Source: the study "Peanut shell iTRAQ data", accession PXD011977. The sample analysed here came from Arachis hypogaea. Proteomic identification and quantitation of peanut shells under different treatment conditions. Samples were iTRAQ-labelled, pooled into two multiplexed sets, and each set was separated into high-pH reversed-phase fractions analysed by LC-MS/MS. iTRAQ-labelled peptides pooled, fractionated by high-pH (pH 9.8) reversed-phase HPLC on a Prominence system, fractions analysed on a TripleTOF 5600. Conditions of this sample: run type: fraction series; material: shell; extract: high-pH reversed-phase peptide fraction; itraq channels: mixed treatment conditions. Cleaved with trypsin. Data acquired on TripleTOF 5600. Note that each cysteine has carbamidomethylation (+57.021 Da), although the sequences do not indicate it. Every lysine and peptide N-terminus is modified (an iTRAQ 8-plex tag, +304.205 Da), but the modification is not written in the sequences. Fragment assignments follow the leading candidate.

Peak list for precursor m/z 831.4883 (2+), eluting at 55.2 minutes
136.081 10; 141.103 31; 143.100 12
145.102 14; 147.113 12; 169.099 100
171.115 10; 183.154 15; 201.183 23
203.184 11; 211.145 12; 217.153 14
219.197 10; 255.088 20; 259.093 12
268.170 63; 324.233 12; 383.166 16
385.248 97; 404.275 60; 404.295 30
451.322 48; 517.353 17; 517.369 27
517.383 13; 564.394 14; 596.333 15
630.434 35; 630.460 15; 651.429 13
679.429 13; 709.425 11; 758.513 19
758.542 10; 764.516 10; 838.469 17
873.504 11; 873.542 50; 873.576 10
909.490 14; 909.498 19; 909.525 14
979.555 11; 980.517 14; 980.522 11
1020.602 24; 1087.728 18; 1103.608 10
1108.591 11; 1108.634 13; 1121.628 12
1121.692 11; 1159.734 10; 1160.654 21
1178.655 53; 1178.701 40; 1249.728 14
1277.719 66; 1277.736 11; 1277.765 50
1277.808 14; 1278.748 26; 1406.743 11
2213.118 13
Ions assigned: 217.153 (y2), 385.248 (y4), 404.275 (b1), 517.369 (b2), 630.460 (b3), 758.513 (b4), 873.542 (b5), 1020.602 (b6), 1178.655 (b8), 1277.736 (b9), 1160.654 (b8-18)
Interpretation: VLLQDFTGVPAVV - 99%
Modified residues: only the fixed ones; Molecular formula: C71[13C]7H128N17[15N]O21; Monoisotopic mass: 1660.9707 Da; Precursor mass error: -5.2 ppm; Matched intensity: 27%; Backbone bonds with an ion: 9 of 12; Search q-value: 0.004; Peptide ends: one end was not made by the enzyme; Residues the ladder does not order: T7-G8, P10-A11